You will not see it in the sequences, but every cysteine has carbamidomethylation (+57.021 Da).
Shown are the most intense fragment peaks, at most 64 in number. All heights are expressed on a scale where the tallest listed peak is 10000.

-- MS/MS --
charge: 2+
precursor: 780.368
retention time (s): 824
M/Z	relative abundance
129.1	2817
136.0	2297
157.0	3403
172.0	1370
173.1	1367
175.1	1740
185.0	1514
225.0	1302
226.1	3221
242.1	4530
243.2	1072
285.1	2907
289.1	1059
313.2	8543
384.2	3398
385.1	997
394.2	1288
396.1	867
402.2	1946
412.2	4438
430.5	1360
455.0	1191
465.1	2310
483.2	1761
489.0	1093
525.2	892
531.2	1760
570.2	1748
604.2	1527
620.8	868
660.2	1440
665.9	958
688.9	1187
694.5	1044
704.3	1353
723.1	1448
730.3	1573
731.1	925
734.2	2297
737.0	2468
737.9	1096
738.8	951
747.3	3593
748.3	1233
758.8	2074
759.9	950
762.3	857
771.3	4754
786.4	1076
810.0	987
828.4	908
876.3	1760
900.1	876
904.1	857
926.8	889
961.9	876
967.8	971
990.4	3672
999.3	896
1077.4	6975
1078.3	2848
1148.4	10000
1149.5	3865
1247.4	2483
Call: SPGAVASNESEELNR, probability 99%
Formula: C62H102N20O27
Calculated monoisotopic mass: 1558.7223 Da
Explained intensity: 63%
Bond coverage: 14 of 14
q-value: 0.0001
Protein match: Mediator of RNA polymerase II transcription subunit 23 (MED23, Q9W1X7)
Residues: 676-690
Residues the ladder does not order: none
Peaks accounted for: 175.1: y1, 289.1: y2, 402.2: y3, 531.2: y4, 660.2: y5, 747.3: y6, 876.3: y7, 990.4: y8, 1077.4: y9, 1148.4: y10, 1247.4: y11, 737.0: y14^2+, 185.0: b2, 242.1: b3, 313.2: b4, 412.2: b5, 483.2: b6, 570.2: b7, 394.2: b5-H2O, 157.0: a2, 285.1: a4, 384.2: y3-H2O or a5, 771.3: precursor-H2O^2+, 748.3: y6 isotope, 1078.3: y9 isotope, 1149.5: y10 isotope

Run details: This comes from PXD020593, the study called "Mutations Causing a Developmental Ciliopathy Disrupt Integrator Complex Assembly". Species listed for the study: Drosophila melanogaster and Homo sapiens. The sample was digested using trypsin. The peptides were measured on Orbitrap Fusion. The fragment scans are low resolution (about ±0.5 m/z).